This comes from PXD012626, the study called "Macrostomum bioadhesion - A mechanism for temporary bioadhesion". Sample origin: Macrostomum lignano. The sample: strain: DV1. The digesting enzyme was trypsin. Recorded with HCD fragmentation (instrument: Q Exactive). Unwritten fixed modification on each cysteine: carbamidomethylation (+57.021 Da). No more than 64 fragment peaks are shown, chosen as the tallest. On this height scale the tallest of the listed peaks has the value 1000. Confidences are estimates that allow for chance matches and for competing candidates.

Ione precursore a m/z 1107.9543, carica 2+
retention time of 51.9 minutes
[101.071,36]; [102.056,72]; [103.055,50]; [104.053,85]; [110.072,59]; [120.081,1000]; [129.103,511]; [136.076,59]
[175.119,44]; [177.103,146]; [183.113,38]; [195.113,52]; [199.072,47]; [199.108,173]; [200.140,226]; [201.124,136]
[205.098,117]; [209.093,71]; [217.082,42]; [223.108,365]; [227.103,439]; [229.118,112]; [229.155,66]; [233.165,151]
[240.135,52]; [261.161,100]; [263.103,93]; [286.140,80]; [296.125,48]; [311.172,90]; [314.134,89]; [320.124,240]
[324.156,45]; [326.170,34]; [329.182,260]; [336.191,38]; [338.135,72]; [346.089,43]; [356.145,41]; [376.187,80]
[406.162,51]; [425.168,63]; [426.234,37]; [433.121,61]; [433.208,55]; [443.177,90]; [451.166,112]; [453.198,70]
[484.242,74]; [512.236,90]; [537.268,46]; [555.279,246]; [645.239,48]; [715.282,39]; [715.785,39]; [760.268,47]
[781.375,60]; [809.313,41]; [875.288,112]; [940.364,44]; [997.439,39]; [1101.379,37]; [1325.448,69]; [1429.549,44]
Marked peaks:
m/z 120.081: immonium F
m/z 223.108: y2
m/z 329.182: b3
m/z 555.279: b5
m/z 320.124: int(GFD)
m/z 200.140: b2
m/z 205.098: y2-H2O
m/z 451.166: int(DMGF)
m/z 443.177: int(EPES)
m/z 311.172: b3-H2O
m/z 314.134: int(PES)
m/z 104.053: immonium M
m/z 376.187: int(FDL)
m/z 484.242: int(KEPE)
m/z 102.056: immonium E
m/z 338.135: int(EPE-H2O)
m/z 453.198: int(EPEP)
m/z 433.121: int(SDDD)
m/z 781.375: b7
m/z 433.208: y4-H2O
m/z 296.125: int(PES-H2O)
m/z 645.239: int(PESESD)
m/z 537.268: b5-H2O
m/z 324.156: int(PEP)
m/z 940.364: b17^2
m/z 1429.549: b13
m/z 346.089: int(DDD)
m/z 356.145: int(EPE)
m/z 809.313: b15^2
m/z 997.439: b9
m/z 715.785: b13^2 iso1
m/z 715.282: b13^2
m/z 183.113: b2-NH3
m/z 336.191: y3
m/z 426.234: b4
Assignment: AKEPEPESESDDDMGFDLFG (99%)
Monoisotopic mass: 2213.8947 Da | Explained intensity: 58% | Cleavages seen: 10 of 19 | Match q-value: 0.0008 | Measured neutral mass: 2213.894 Da